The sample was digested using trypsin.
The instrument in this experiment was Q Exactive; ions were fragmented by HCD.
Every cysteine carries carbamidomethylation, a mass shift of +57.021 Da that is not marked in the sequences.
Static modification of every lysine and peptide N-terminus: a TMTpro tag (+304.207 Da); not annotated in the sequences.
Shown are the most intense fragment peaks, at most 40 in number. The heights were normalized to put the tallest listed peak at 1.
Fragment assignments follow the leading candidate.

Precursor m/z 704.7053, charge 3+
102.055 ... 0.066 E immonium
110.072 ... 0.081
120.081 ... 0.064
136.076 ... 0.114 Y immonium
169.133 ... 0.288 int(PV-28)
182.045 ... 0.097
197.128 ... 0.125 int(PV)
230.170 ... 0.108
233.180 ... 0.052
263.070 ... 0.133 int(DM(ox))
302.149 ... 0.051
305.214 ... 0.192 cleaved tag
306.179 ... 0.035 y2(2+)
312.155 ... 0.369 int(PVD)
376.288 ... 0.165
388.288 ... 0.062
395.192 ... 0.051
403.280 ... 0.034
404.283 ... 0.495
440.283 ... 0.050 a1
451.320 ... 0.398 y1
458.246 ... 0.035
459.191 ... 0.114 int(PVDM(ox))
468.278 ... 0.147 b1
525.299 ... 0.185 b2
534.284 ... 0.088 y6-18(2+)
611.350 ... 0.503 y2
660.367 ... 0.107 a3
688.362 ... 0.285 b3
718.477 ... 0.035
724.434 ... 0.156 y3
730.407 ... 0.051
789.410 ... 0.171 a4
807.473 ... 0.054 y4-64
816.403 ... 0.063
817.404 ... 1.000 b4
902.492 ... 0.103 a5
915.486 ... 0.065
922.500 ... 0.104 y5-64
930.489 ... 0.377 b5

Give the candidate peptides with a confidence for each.
YGYEIPVDM(ox)LCK [0.99]

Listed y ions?
y1, y2 and y3.

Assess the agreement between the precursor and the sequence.
Theoretical m/z 704.7049; mass error +0.6 ppm.